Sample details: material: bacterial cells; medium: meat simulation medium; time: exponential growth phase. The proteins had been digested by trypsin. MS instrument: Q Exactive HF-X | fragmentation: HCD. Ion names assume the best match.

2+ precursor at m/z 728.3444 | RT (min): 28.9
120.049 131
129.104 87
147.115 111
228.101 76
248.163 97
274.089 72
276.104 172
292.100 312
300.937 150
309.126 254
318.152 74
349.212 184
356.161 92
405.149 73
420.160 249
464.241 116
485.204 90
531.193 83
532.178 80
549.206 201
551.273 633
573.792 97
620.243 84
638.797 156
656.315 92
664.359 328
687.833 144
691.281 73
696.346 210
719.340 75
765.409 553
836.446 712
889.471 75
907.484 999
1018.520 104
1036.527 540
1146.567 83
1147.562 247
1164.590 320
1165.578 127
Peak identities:
147.115,y1
248.163,y2
349.212,y3
464.241,y4
551.273,y5
664.359,y6
765.409,y7
836.446,y8
907.484,y9
1036.527,y10
1164.590,y11
656.315,y12 2+
292.100,b3
420.160,b4
549.206,b5
620.243,b6
691.281,b7
129.104,y1-H2O
889.471,y9-H2O
1018.520,y10-H2O
1147.562,y11-NH3
573.792,y11-H2O 2+
228.101,b3-CH4SO
274.089,b3-H2O
356.161,b4-CH4SO
485.204,b5-CH4SO
531.193,b5-H2O
532.178,b5-NH3
696.346,parent-CH4SO 2+
719.340,parent-H2O 2+
276.104,int(M(+15.99)Q)
405.149,int(M(+15.99)QE)
Best candidate: SGM(+15.99)QEAATISDTTK (0.99)
Formula: C57H98N16O26S | Matched intensity: 87% | Backbone bonds with an ion: 12 of 13 | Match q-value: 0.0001 | Measured neutral mass: 1454.674 Da